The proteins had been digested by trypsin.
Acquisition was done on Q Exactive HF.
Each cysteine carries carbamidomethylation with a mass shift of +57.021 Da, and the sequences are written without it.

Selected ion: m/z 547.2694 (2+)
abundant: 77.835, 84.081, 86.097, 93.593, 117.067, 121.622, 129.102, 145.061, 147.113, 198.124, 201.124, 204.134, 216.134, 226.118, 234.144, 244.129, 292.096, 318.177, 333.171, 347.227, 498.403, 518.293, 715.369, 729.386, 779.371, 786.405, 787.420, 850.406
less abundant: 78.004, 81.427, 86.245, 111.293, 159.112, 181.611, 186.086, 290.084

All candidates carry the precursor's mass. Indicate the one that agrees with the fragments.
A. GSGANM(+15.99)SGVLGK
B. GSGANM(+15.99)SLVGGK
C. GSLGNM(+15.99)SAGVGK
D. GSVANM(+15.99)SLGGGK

D (GSVANM(+15.99)SLGGGK). b and y ions matched: 3 for A, 3 for B, 6 for C and 9 for D.

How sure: 99%
Assigned peaks:
147.11: y1+
204.13: y2+
318.18: y4+
518.29: y6+
333.17: y7++
779.37: y8+
850.41: y9+
145.06: b2+
244.13: b3+
129.10: y1-H2O+
715.37: y8-CH4SO+
786.41: y9-CH4SO+
226.12: b3-H2O+
117.07: a2+
216.13: a3+
186.09: int(AN)
201.12: int(SL)
84.08: imm K-NH3
86.10: imm L/I